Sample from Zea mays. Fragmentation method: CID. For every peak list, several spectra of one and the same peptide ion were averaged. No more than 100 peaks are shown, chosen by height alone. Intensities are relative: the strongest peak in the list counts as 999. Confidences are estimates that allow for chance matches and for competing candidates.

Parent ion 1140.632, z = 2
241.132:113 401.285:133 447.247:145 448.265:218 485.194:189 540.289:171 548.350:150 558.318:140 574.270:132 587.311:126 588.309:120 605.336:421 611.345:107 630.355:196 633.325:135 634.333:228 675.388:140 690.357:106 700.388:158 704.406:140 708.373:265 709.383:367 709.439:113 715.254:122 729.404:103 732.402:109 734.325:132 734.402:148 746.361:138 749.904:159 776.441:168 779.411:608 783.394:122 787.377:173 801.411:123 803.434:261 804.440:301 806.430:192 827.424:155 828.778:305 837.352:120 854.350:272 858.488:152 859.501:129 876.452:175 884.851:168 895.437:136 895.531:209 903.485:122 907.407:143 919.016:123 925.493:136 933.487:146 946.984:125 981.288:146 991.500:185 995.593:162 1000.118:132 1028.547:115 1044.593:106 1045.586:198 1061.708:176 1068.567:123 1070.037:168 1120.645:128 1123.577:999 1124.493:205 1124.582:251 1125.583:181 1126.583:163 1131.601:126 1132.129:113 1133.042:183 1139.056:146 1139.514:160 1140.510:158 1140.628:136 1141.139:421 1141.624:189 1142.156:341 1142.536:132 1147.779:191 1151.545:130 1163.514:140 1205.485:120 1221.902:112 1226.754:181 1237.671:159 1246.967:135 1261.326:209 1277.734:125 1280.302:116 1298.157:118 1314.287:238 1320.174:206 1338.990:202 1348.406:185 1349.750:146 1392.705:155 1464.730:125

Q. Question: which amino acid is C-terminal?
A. Arginine (R)

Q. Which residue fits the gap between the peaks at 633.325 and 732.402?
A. The residue matching the gap of 99.077 is valine (V), residue mass 99.068.

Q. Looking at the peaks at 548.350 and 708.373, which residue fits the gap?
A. gap=160.023; residue=cysteine (C) with carbamidomethylation; residue mass=160.031

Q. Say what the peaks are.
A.
- 401.285: y3
- 447.247: b4
- 548.350: y4
- 605.336: a5
- 633.325: b5
- 675.388: y12++
- 704.406: a6
- 708.373: y5
- 732.402: b6
- 779.411: y6
- 803.434: b7
- 1044.593: b9
- 1123.577: y10
- 1124.582: y10 isotope
- 1125.583: y10 2nd isotope
- 1126.583: y10 3rd isotope
- 1131.601: p-H2O++
- 1132.129: p-NH3++
- 1140.628: p++
- 1349.750: y12

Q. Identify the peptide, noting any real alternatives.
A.
#1 GLLYWVAQLLGSTVAC(cam)FLLR [0.99]

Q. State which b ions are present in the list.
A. b4, b5, b6, b7 and b9.

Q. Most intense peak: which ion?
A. m/z: 1123.577 | Ion: y10 | Description: the last 10 residues (GSTVACFLLR), charge 1+

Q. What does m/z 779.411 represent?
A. It is y6 at m/z 779.411: the last 6 residues (ACFLLR), charge 1+.